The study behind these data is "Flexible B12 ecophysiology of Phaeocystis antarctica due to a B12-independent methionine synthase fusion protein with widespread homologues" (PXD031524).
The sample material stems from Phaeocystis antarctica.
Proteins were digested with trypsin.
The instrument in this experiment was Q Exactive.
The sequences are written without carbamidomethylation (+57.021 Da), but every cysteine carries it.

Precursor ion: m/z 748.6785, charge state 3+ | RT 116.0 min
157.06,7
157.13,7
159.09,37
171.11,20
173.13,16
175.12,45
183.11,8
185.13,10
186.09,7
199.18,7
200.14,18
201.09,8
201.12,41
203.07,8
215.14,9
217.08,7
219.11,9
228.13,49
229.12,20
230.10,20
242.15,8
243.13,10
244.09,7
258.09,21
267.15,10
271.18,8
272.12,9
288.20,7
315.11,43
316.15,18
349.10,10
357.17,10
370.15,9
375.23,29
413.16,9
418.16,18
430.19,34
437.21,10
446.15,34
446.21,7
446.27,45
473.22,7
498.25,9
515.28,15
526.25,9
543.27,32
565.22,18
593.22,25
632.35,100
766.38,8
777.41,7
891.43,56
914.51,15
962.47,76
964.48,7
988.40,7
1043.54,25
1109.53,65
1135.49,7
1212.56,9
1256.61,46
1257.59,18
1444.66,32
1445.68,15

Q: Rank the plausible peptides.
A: SDINLPCGMFFAQDW[+15.9949]ASLR
Est. probability: 99%

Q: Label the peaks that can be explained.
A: 159.09 (W immonium), 173.13 (int(SL-CO)), 175.12 (y(1)), 183.11 (int(SL-H2O)), 200.14 (int(IN-CO)), 201.12 (int(SL)), 203.07 (b(2)), 219.11 (int(FA)), 228.13 (int(IN)), 229.12 (int(DI)), 230.10 (int(PC-CO)), 244.09 (int(QD)), 258.09 (int(PC)), 271.18 (y(2)-NH3), 288.20 (y(2)), 315.11 (int(PCG)), 316.15 (b(3)), 349.10 (int(CGM)), 375.23 (y(3)), 413.16 (b(4)-NH3), 430.19 (b(4)), 437.21 (y(7)-H2O 2+), 446.15 (int(PCGM)), 446.21 (y(7) 2+), 446.27 (y(4)), 473.22 (y(8)-NH3 2+), 515.28 (a(5)), 526.25 (b(5)-NH3), 543.27 (b(5)), 593.22 (int(PCGMF)), 891.43 (y(7)), 962.47 (y(8)), 988.40 (b(9)), 1109.53 (y(9)), 1135.49 (b(10)), 1256.61 (y(10)), 1444.66 (y(12))

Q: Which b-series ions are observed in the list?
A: b2, b3, b4, b5, b9 and b10.

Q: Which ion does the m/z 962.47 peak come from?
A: The ion observed at m/z 962.47 is y(8). It represents the last 8 residues (AQDWASLR), charge 1+.